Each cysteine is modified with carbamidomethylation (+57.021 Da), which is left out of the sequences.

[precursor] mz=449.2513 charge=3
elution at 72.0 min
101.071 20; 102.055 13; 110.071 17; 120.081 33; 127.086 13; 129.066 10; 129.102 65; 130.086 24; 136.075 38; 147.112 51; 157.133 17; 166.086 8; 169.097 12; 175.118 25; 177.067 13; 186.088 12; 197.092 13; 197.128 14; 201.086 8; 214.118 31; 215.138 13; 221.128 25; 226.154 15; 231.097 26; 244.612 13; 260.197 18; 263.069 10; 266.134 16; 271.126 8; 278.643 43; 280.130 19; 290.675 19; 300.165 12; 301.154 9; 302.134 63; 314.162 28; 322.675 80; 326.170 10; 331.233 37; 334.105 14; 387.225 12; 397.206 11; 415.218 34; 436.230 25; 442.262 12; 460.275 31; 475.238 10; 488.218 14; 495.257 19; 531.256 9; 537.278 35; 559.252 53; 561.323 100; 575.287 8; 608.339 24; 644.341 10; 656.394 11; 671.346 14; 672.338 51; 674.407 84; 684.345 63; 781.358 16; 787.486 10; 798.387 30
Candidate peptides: {"PKM[+15.9949]DAILTEAIK": "firm, 99%"}
Calculated mass: 1344.7323 Da
Error: -0.2 ppm
Intensity explained: 50%
Backbone bonds with an ion: 9 of 11
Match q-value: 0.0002
Species: Mus musculus
Order taken from the database: P1-K2, M3-D4
Ions assigned: {"y1 +K": 147.11, "y2 +I": 260.20, "y3 +A": 331.23, "y4 +E": 460.28, "y5 +T": 561.32, "y6 +L": 674.41, "y7 +I": 787.49, "b2 +PK": 226.15, "b4 +M[+15.9949]D": 488.22, "b4(2+)": 244.61, "b5 +A": 559.25, "b5(2+)": 280.13, "b6 +I": 672.34, "y1-H2O": 129.10, "y1-NH3": 130.09, "y4-H2O": 442.26, "y6-H2O": 656.39, "b5-CH4SO": 495.26, "b5-H2O(2+)": 271.13, "b6-CH4SO": 608.34, "a5": 531.26, "a6": 644.34, "int(TEA)": 302.13, "int(M[+15.9949]DA)": 334.11, "int(LTEA)": 415.22, "imm E": 102.06}

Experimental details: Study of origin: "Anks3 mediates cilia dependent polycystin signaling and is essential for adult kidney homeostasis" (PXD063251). Source organism: Mus musculus. Recorded for this sample: strain: Pkd1 flox/flox; Pax8rtTA; TetOCre; material: primary kidney cell culture; extract: anti-Anks3 immunoprecipitate, 75 kDa gel band. The digestion used trypsin. Which instrument? Q Exactive Plus.